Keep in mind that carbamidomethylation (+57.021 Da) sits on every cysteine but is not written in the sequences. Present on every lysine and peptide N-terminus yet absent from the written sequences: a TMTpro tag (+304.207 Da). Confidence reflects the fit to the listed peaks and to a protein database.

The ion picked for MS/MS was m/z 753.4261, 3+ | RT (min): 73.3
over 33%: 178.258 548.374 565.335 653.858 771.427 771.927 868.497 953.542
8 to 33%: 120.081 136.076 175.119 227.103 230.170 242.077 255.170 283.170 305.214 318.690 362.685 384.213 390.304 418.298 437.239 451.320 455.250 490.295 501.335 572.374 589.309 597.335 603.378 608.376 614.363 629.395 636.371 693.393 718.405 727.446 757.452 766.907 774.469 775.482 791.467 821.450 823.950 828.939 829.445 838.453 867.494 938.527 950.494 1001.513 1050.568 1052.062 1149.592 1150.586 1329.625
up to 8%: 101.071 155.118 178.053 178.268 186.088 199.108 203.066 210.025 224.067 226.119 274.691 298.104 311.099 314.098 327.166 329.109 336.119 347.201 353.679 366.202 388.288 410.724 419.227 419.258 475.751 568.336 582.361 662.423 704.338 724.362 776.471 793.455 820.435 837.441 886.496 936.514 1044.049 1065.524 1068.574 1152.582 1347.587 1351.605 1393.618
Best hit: NALNGIRFDPEIPQTLR
Reliability: 0.99
Modified residues: only the fixed ones
Chemical formula: C94[13C]7H165N27[15N]2O29
Calculated mass: 2257.2504 Da
Mass error: +2.7 ppm
Share of listed intensity explained: 24%
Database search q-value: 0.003
Protein's organism: Mus musculus
Observed mass: 2257.256 Da
Order not fixed by the main ion series: G5-F8, P10-E11, P13-L16
Annotated peaks: 953.542 = y8, 771.927 = y13^2 isotope, 771.427 = y13^2, 614.363 = y5, 175.119 = y1, 727.446 = y6, 1050.568 = y9-H2O, 305.214 = cleaved tag, 603.378 = b3, 490.295 = b2, 597.335 = y5-NH3, 120.081 = Imm-F, 936.514 = y8-NH3, 101.071 = Imm-Q, 419.258 = b1, 1068.574 = y9

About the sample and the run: The specimen is from Mus musculus. Recorded for this sample: material: heart. Proteolysis: trypsin. Acquired on Orbitrap Fusion Lumos with HCD.